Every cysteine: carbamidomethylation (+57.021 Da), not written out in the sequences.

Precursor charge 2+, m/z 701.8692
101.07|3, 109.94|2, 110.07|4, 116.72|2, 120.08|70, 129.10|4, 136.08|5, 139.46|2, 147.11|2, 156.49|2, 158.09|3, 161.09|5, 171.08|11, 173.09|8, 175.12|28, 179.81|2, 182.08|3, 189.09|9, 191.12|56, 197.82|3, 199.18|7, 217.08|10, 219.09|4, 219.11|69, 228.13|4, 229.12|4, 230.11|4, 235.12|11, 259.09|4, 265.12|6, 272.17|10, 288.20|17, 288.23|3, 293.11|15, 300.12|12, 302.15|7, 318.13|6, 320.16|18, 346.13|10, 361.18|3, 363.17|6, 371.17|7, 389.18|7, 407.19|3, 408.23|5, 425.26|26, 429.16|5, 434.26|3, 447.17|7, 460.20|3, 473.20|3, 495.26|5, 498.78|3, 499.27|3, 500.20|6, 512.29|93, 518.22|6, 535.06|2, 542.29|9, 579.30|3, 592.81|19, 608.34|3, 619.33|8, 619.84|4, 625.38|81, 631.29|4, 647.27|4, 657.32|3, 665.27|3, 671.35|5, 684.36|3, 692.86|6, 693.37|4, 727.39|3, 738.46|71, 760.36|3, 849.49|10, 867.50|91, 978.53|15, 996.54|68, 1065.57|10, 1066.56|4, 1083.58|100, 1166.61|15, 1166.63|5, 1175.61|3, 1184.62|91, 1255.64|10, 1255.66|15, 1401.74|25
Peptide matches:
1. FATSEELLSHLR (0.99)
PTMs: none
Molecular formula: C62H99N17O20
Calculated monoisotopic mass: 1401.7252 Da
Precursor mass error: -1.0 ppm
Matched intensity: 84%
Bond coverage: 11 of 11
Residues whose order the peaks leave open: none
Peak identities: 110.07 -> immonium H; 120.08 -> immonium F; 158.09 -> y1-NH3; 161.09 -> int. TS-CO; 171.08 -> int. TS-H2O; 173.09 -> int. AT; 175.12 -> y1; 189.09 -> int. TS; 191.12 -> a2; 217.08 -> int. SE; 219.11 -> b2; 259.09 -> int. EE; 288.20 -> y2; 300.12 -> int. TSE-H2O; 302.15 -> b3-H2O; 318.13 -> int. TSE; 320.16 -> b3; 346.13 -> int. SEE; 389.18 -> b4-H2O; 407.19 -> b4; 408.23 -> y3-NH3; 425.26 -> y3; 434.26 -> y7 2+; 447.17 -> int. TSEE; 495.26 -> y4-NH3; 498.78 -> y8 2+; 512.29 -> y4; 518.22 -> b5-H2O; 542.29 -> y9 2+; 592.81 -> y10 2+; 608.34 -> y5-NH3; 619.33 -> y11-H2O 2+; 625.38 -> y5; 647.27 -> b6-H2O; 665.27 -> b6; 692.86 -> p-H2O 2+; 738.46 -> y6; 849.49 -> y7-H2O; 867.50 -> y7; 978.53 -> y8-H2O; 996.54 -> y8; 1065.57 -> y9-H2O; 1083.58 -> y9; 1166.61 -> y10-H2O; 1184.62 -> y10; 1255.66 -> y11

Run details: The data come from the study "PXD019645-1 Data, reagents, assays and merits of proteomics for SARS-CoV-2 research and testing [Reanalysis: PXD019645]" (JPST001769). Enzyme: trypsin. Instrument: Orbitrap Fusion Lumos.